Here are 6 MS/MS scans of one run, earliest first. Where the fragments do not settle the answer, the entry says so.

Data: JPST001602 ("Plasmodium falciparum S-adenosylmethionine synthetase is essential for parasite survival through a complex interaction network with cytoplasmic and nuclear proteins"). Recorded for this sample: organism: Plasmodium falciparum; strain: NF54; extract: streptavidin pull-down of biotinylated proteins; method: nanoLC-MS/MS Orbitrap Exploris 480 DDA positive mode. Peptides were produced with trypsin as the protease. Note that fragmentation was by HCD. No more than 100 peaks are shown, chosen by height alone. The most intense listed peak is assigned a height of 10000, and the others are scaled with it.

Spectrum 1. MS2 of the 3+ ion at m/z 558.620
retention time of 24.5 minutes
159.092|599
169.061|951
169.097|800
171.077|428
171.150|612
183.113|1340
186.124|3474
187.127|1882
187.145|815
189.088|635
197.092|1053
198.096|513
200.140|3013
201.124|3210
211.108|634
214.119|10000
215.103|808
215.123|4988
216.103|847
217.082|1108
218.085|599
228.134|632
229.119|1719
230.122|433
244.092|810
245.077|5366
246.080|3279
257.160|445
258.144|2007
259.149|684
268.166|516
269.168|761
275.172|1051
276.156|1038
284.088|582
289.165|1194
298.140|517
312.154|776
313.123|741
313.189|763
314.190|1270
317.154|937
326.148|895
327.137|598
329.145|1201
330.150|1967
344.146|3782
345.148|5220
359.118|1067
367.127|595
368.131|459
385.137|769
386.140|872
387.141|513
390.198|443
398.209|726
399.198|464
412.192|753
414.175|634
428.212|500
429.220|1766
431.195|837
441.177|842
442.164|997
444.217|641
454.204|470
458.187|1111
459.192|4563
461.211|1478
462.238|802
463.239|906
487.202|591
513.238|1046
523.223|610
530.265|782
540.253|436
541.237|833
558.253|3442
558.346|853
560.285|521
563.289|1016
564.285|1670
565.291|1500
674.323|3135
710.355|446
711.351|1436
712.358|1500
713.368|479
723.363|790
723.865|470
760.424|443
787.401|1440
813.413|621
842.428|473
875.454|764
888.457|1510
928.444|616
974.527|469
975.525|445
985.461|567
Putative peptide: NLNEDLVDKEIDQK as its M+1 isotope
Assignment confidence: highly likely, 90%
Monoisotopic mass: 1671.8315 Da
Explained intensity: 11%
Precursor neutral mass: 1672.838 Da (M+1 peak)
Order taken from the database: N1-L2, N3-L6, K9-I11, Q13-K14
Assignments: 200.140 [a2], 258.144 [y2-NH3], 429.220 [y7-H2O++], 275.172 [y2], 723.363 [y12++], 875.454 [y7], 259.149 [y2-NH3 isotope], 211.108 [b2-NH3], 228.134 [b2], 723.865 [y12++ isotope], 454.204 [b4-NH3], 974.527 [y8], 975.525 [y8 isotope], 257.160 [y2-H2O], 760.424 [y6], 390.198 [y3]

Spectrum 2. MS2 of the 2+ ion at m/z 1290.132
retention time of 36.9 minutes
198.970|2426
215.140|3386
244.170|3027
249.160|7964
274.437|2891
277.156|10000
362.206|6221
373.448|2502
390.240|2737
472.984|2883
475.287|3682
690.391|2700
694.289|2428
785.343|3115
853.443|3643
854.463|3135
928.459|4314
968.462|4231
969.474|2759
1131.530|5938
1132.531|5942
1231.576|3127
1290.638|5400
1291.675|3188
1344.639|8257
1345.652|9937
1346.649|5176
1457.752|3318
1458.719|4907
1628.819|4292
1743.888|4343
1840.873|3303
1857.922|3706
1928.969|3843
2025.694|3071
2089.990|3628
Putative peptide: YILTC[Carbamidomethyl]ANDGLIN[Deamidated]VYDYNTLNTK
Assignment confidence: about even, 55%
Not ruled out: YILTC[Carbamidomethyl]ANDGLINVYDYNTLNTK as its M+1 isotope (less likely, 30%)
The 1 Da shift has two readings: isotope or deamidation.
Precursor neutral mass: 2578.249 Da
Assignments, taking the likeliest candidate: 277.156 [b2], 1345.652 [y11], 249.160 [a2], 362.206 [y3], 1132.531 [y9 isotope], 1131.530 [y9], 1346.649 [y11 isotope], 1458.719 [y12], 1628.819 [y14], 968.462 [y8], 1857.922 [y16], 475.287 [y4], 853.443 [y7], 215.140 [LT internal], 1840.873 [y16-NH3], 969.474 [y8 isotope], 390.240 [b3], 690.391 [y6]

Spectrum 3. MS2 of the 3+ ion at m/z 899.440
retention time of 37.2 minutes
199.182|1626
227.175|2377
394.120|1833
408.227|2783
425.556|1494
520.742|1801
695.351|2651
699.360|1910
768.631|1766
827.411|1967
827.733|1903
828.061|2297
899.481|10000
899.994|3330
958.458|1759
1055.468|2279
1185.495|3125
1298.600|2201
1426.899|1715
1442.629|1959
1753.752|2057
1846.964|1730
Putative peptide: LIEKQEAGLSDAAAIMDEDMGVFNK as its M+1 isotope
Assignment confidence: about even, 60%
Precursor neutral mass: 2695.298 Da (M+1 peak)
Assignments: 1185.495 [y10], 408.227 [y3], 695.351 [y6], 227.175 [b2], 1298.600 [y11], 699.360 [b14++], 199.182 [a2]

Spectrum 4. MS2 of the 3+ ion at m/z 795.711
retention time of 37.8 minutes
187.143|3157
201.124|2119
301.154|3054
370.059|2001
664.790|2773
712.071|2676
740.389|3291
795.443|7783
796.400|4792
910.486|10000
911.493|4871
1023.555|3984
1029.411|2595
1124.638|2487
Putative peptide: N[Deamidated]GGVPHDMYGMTTLGIETYISK
Assignment confidence: about even, 60%
Precursor neutral mass: 2384.111 Da
Assignments: 910.486 [y8], 911.493 [y8 isotope], 1023.555 [y9], 740.389 [y6], 1029.411 [b10], 1124.638 [y10], 201.124 [IS internal]

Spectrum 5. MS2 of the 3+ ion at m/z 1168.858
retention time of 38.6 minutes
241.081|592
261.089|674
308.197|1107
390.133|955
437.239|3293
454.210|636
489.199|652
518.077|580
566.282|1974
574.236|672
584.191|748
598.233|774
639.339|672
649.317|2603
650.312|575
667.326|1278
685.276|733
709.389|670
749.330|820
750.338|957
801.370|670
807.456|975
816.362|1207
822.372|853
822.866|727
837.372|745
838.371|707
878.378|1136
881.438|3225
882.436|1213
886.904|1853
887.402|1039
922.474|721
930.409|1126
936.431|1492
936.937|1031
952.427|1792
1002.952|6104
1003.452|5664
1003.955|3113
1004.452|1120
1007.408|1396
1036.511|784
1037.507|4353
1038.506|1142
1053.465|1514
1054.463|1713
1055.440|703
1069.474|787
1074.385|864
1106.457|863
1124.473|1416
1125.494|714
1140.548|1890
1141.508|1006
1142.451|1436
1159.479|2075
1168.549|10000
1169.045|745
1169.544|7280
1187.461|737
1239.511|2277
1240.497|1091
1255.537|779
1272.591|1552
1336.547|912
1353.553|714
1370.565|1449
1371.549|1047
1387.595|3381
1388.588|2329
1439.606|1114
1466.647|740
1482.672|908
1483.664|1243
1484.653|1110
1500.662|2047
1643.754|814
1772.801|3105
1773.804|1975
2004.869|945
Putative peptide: LSIDEEENNDIDLPPLEETVDATDSKMEEVD
Assignment confidence: highly likely, 90%
Monoisotopic mass: 3503.5509 Da
Explained intensity: 40%
Precursor neutral mass: 3503.552 Da
Cleavage: one end was not made by the enzyme
Order taken from the database: L1-E7, N9-D10, I11-D12, P14-E18, T19-V20, A22-D24, K26-D31
Assignments: 1002.952 [y18++], 1003.452 [y18++ isotope], 1387.595 [b12], 437.239 [PPLE internal], 1003.955 [y18++ 2nd isotope], 1388.588 [b12 isotope], 1239.511 [y11], 1159.479 [b10], 1500.662 [b13], 566.282 [PPLEE internal], 1370.565 [b12-NH3], 1142.451 [b10-NH3], 1124.473 [y10], 1483.664 [b13-NH3], 816.362 [b7], 930.409 [b8], 1004.452 [y18++ 3rd isotope], 1439.606 [y13], 308.197 [LPP internal], 750.338 [y6], 390.133 [MEE internal], 2004.869 [y18], 1482.672 [b13-H2O], 1106.457 [y10-H2O], 1643.754 [y29-H2O++], 1255.537 [b11-NH3], 837.372 [y7], 838.371 [y7 isotope], 489.199 [MEEV internal]

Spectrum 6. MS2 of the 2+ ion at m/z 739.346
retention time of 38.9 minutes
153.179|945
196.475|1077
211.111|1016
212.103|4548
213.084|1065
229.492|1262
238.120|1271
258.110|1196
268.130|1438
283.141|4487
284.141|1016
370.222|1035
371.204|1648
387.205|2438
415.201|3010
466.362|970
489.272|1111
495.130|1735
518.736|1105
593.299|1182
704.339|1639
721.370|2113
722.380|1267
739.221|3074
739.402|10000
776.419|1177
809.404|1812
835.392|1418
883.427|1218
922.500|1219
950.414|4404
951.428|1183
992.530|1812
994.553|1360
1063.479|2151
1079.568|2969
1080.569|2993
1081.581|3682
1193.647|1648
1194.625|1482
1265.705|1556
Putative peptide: IN[Ammonia-loss]GFLDMTMTHSK
Assignment confidence: more likely than not, 70%
Precursor neutral mass: 1476.677 Da
Assignments: 950.414 [y8], 415.201 [b4], 387.205 [a4], 1063.479 [y9], 371.204 [y3], 704.339 [y6], 268.130 [b3], 835.392 [y7], 211.111 [b2]